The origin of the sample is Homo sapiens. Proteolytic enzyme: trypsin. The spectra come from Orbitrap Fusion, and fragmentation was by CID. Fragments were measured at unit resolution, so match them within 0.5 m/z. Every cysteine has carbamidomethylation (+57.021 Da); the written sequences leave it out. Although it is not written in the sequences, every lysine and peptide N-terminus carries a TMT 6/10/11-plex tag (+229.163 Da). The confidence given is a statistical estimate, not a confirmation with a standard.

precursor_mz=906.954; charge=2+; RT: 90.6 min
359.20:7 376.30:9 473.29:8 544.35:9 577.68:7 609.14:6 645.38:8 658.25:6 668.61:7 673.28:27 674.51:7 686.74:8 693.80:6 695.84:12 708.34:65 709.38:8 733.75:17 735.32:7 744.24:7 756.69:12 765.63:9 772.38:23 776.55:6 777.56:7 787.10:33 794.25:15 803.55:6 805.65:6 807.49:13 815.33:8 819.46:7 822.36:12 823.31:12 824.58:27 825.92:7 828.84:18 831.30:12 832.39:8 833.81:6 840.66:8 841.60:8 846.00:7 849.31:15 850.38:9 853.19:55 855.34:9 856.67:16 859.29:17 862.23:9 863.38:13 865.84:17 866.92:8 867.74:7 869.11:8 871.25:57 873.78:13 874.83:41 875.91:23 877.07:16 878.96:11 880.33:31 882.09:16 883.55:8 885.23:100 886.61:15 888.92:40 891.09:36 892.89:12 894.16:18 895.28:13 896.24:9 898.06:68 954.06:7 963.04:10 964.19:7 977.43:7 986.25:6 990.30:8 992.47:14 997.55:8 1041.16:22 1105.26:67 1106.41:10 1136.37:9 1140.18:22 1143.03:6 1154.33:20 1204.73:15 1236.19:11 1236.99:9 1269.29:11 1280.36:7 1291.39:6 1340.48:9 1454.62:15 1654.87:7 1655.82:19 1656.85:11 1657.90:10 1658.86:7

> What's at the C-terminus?
R, arginine.

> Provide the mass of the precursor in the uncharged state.
Neutral mass: 1811.893 Da; formula: (m/z − 1.00728) × 2.

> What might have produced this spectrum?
{"ENAEVSMDVSLAYR": 0.99}

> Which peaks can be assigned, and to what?
898.06 parent-H2O++, 1105.26 b8, 708.34 y6, 673.28 b4, 772.38 b5, 1041.16 y9, 859.29 b6, 1454.62 y13, 831.30 a6, 1269.29 y11, 1106.41 b8 isotope, 544.35 b3, 1340.48 y12, 473.29 b2, 990.30 b7, 709.38 y6 isotope, 645.38 a4, 744.24 a5, 359.20 b1, 609.14 y5, 1291.39 b10

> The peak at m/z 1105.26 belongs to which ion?
mz=1105.26; ion=b8; description=the first 8 residues (ENAEVSMD), charge 1+

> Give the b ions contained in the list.
b1, b2, b3, b4, b5, b6, b7, b8 and b10.